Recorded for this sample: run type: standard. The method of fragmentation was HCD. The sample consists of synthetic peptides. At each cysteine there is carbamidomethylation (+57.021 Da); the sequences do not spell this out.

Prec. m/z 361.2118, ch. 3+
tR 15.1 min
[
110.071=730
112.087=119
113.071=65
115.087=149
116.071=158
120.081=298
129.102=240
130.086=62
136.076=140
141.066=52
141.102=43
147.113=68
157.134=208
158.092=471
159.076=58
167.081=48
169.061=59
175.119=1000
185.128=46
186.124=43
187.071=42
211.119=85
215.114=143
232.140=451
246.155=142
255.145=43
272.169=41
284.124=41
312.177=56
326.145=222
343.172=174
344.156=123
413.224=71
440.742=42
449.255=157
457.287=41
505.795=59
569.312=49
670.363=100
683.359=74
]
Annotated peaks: 175.119 is y1 +R, 312.177 is y2 +H, 413.224 is y3 +T, 670.363 is y6 +SGL, 449.255 is y8^2 +AR, 505.795 is y9^2 +L, 185.128 is b2 +AL, 158.092 is y1-NH3, 255.145 is y4-NH3^2, 440.742 is y8-NH3^2, 157.134 is a2, 110.071 is imm. H, 112.087 is imm. R-NH3
Rank 1: ALARSGLTHR
Match probability: 0.99
Elemental formula: C45H80N18O13; Intensity explained: 50%; Precursor neutral mass: 1080.614 Da